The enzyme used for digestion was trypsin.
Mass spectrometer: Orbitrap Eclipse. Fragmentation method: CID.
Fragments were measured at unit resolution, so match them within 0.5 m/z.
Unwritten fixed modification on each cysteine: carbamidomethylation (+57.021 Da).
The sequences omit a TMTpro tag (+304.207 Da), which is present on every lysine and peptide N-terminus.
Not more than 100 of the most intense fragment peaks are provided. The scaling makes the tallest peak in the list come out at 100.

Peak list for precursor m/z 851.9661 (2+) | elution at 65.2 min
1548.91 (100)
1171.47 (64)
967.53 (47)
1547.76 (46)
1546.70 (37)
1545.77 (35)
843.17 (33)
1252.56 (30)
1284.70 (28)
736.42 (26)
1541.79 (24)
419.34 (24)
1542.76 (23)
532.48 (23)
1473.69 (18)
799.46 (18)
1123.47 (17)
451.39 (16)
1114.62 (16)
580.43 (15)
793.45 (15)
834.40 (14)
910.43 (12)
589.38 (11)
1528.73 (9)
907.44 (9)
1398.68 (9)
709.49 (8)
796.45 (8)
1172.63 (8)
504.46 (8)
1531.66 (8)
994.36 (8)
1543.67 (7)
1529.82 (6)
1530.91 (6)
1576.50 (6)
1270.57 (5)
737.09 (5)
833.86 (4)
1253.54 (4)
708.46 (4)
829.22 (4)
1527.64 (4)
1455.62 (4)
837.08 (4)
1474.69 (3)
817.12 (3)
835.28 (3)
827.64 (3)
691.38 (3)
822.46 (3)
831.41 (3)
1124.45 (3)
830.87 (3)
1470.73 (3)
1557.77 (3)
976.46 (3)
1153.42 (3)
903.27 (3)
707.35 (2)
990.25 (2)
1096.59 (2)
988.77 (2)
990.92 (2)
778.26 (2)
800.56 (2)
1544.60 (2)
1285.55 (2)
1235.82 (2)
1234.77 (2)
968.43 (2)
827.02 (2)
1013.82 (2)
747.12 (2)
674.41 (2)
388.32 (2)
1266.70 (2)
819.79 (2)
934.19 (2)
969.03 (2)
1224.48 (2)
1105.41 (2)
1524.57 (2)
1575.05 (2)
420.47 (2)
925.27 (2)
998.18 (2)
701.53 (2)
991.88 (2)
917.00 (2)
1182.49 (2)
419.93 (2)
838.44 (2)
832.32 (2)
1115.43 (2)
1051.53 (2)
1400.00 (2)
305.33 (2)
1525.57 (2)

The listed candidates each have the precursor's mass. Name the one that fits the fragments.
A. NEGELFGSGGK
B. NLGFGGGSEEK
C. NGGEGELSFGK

B, which is NLGFGGGSEEK. How many b and y ions match? 7 for A, 18 for B and 4 for C.

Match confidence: 0.99
Ions assigned: 451.39 (y1), 580.43 (y2), 709.49 (y3), 796.45 (y4), 910.43 (y6), 967.53 (y7), 1114.62 (y8), 1171.47 (y9), 1284.70 (y10), 419.34 (b1), 532.48 (b2), 589.38 (b3), 736.42 (b4), 793.45 (b5), 907.44 (b7), 994.36 (b8), 1123.47 (b9), 1252.56 (b10), 691.38 (y3-H2O), 1096.59 (y8-H2O), 976.46 (b8-H2O), 1234.77 (b10-H2O), 504.46 (a2), 708.46 (a4), 822.46 (a6), 843.17 (prec-H2O^2), 968.43 (y7 isotope), 1115.43 (y8 isotope), 1124.45 (b9 isotope), 1172.63 (y9 isotope), 1253.54 (b10 isotope), 1285.55 (y10 isotope)